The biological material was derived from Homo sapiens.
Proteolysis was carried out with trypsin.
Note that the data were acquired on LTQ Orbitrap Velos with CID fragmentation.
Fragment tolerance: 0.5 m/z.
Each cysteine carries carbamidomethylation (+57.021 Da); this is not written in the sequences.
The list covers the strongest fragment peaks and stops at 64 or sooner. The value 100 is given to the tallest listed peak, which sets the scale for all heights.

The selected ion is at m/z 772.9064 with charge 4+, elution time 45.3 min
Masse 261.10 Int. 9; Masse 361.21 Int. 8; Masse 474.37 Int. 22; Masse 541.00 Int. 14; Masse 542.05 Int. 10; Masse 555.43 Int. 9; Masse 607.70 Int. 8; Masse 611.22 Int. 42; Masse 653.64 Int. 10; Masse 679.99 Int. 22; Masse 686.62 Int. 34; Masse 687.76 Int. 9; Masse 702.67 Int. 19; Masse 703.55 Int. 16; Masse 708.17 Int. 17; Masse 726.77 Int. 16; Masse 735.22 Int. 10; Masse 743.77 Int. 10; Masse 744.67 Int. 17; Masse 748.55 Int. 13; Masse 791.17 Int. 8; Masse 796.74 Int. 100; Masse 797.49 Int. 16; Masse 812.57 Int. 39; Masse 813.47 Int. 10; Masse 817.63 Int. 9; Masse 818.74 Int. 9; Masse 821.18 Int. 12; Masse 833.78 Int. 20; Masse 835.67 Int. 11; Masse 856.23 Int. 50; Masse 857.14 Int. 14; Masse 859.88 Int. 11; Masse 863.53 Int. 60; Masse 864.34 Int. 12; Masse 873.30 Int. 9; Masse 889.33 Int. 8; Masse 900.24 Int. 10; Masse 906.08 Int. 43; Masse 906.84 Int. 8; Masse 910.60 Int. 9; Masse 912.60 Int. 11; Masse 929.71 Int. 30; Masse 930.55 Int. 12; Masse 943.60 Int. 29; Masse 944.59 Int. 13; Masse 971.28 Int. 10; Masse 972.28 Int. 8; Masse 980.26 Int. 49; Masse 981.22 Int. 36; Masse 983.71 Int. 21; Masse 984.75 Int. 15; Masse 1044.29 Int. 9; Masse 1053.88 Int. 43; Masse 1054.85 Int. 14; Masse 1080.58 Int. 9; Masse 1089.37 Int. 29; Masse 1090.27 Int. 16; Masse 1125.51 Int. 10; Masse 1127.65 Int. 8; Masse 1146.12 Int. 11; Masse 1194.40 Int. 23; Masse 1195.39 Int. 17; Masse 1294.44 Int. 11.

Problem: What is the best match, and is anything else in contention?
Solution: FLLKAEPLAFTFSHDYKGSTSHHLVSR (confident)

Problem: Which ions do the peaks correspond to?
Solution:
b2	261.10
y3	361.21
y4	474.37
y10++	541.00
b5-H2O	555.43
b11-H2O++	607.70
y5	611.22
y12++	686.62
y19+++	726.77
y6	748.55
y21+++	796.74
y14++	812.57
y7	835.67
y15++	856.23
b15++	859.88
y23+++	863.53
y24+++	906.08
b8	912.60
y16++	929.71
b25+++ or y25+++	943.60
y17++	980.26
b9	983.71
b9 iso1	984.75
y18++	1053.88
y10	1080.58
y19++	1089.37
b20++	1127.65
y21++	1194.40
y23++	1294.44

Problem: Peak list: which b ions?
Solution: b2, b8, b9, b15 and b20.

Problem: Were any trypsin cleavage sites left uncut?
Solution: Cleavage was missed after K4 and K17, for a total of 2.